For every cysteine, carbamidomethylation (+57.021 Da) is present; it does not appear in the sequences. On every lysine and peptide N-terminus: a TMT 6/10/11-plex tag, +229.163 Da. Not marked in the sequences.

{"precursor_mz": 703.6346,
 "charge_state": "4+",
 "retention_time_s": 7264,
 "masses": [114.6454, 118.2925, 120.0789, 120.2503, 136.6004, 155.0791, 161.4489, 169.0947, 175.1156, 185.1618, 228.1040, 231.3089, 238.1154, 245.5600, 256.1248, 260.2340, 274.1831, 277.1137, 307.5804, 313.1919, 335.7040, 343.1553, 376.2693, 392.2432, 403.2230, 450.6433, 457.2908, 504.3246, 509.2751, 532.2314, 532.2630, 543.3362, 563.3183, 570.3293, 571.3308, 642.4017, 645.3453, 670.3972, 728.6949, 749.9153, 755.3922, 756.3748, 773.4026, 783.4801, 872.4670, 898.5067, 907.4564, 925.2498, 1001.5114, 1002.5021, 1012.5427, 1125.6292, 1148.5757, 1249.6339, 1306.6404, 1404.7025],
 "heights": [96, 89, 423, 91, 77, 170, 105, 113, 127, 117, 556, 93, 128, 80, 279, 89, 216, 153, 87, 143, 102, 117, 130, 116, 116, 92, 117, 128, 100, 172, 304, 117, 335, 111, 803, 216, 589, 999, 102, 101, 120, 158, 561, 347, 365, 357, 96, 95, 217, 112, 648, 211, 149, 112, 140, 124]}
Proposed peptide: INNVIDNLIVAPGTFEVQIEEVR, 99%
Mods: only the fixed ones
Monoisotopic mass: 2810.5381 Da
Mass error: -10.2 ppm
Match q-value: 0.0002
Annotated peaks: y1 at 175.1156; y2 at 274.1831; y3 at 403.2230; y4 at 532.2630; y5 at 645.3453; y6 at 773.4026; y7 at 872.4670; y8 at 1001.5114; y9 at 1148.5757; y11 at 1306.6404; b2 at 457.2908; b3 at 571.3308; b4 at 670.3972; b5 at 783.4801; b6 at 898.5067; b7 at 1012.5427; b8 at 1125.6292; y6-H2O at 755.3922; y6-NH3 at 756.3748; a3 at 543.3362; a4 at 642.4017; PG internal at 155.0791; AP internal at 169.0947; PGT-H2O internal at 238.1154; PGT internal at 256.1248; FE internal at 277.1137; IDN internal at 343.1553; PGTFE internal at 532.2314; imm(F) at 120.0789

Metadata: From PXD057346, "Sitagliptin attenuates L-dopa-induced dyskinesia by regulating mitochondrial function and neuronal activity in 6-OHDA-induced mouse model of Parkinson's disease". Organism(s): Mus musculus. Conditions of this sample: run type: fraction series; material: striatum; mixed conditions: vehicle + L-dopa and sitagliptin + L-dopa; fraction: fraction 11. The proteins underwent trypsin digestion. Precursors were fragmented using HCD; instrument: Orbitrap Exploris 240.